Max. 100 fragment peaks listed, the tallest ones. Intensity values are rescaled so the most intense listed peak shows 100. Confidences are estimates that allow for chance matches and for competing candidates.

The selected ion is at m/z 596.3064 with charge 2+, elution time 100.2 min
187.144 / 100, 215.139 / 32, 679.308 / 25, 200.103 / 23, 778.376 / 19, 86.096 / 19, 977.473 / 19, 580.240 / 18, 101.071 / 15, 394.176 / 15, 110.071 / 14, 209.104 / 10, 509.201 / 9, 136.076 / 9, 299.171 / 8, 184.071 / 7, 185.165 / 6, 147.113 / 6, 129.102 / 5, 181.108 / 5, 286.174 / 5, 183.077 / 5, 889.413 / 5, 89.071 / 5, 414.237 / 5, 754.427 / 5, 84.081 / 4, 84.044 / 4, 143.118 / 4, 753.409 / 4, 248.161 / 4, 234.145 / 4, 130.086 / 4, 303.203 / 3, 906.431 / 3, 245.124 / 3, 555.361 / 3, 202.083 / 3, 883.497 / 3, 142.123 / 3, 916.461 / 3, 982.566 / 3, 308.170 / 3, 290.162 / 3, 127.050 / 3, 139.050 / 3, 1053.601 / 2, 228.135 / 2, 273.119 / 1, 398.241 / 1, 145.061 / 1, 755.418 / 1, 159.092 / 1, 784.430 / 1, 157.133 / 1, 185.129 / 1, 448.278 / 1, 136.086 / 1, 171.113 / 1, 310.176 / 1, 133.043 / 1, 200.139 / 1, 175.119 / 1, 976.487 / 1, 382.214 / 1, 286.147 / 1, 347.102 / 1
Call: TIAQVVADC[Carbamidomethyl]SK
Estimated confidence: high
Modifications: carbamidomethylation on C9 | Elemental formula: C49H86N14O18S | Calculated mass: 1190.5965 Da | Precursor mass error: +1.4 ppm | Explained intensity: 74% | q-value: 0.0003 | From protein: Elongation factor Ts (tsf, P55975) | Position in protein: 309-319 | Precursor neutral mass: 1190.598 Da
Assignments: 84.044 (imm(Q-NH3)), 84.081 (imm(K-NH3)), 86.096 (imm(L/I)), 101.071 (imm(Q)), 129.102 (y_1-H2O), 130.086 (y_1-NH3), 133.043 (imm(C(cam))), 143.118 (VA-CO internal), 147.113 (y_1), 157.133 (IA-CO internal), 171.113 (VA internal), 185.129 (IA internal), 187.144 (a_2), 200.103 (AQ internal), 200.139 (QV-CO internal), 215.139 (b_2), 228.135 (QV internal), 234.145 (y_2), 286.174 (b_3), 299.171 (AQV internal), 347.102 (ADC[Carbamidomethyl] internal), 394.176 (y_3), 398.241 (AQVV internal), 414.237 (b_4), 509.201 (y_4), 580.240 (y_5), 679.308 (y_6), 778.376 (y_7), 889.413 (y_8-NH3), 906.431 (y_8), 977.473 (y_9)

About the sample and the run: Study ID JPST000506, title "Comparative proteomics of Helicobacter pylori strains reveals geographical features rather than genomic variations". The sample: organism: Helicobacter pylori. Digested with trypsin.